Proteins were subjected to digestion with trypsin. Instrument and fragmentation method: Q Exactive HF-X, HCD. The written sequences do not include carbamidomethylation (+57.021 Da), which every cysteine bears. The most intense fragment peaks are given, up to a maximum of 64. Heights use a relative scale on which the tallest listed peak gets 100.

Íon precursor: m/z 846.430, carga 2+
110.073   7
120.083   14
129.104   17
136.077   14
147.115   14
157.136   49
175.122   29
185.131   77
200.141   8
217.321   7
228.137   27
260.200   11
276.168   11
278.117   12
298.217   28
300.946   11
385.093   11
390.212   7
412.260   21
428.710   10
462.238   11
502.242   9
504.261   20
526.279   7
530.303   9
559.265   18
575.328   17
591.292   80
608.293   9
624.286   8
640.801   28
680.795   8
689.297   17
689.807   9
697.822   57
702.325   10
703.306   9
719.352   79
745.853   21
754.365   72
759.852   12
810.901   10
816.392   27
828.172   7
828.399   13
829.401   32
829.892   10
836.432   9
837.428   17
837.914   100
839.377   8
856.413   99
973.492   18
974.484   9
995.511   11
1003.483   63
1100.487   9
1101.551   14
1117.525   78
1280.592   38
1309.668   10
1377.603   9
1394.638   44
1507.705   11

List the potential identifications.
ALLNYNFHQSNNTR (confidence 99%)

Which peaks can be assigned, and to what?
  110.07 Imm-H
  120.08 Imm-F
  136.08 Imm-Y
  157.14 a2+
  175.12 y1+
  185.13 b2+
  200.14 internal-LN-CO
  228.14 internal-LN
  276.17 y2+
  278.12 internal-NY
  298.22 b3+
  390.21 y3+
  412.26 b4+
  428.71 y7++
  502.24 y8++
  504.26 y4+
  559.27 y9++
  575.33 b5+
  591.29 y5+
  640.80 y10++
  697.82 y11++
  702.33 y6-NH3+
  719.35 y6+
  745.85 y12-NH3++
  754.37 y12++
  810.90 y13++
  836.43 b7+
  837.43 p-H2O++
  837.91 p-NH3++
  839.38 y7-NH3+
  856.41 y7+
  973.49 b8+
  1003.48 y8+
  1100.49 y9-NH3+
  1101.55 b9+
  1117.53 y9+
  1280.59 y10+
  1377.60 y11-NH3+
  1394.64 y11+
  1507.71 y12+

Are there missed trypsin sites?
No, none.

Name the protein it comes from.
Redox-sensing transcriptional repressor Rex (rex, A0A2R7ZX30, Carnobacterium divergens), residues 97 to 110 (other genes whose proteins hold it: 1).

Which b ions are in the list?
b2, b3, b4, b5, b7, b8 and b9.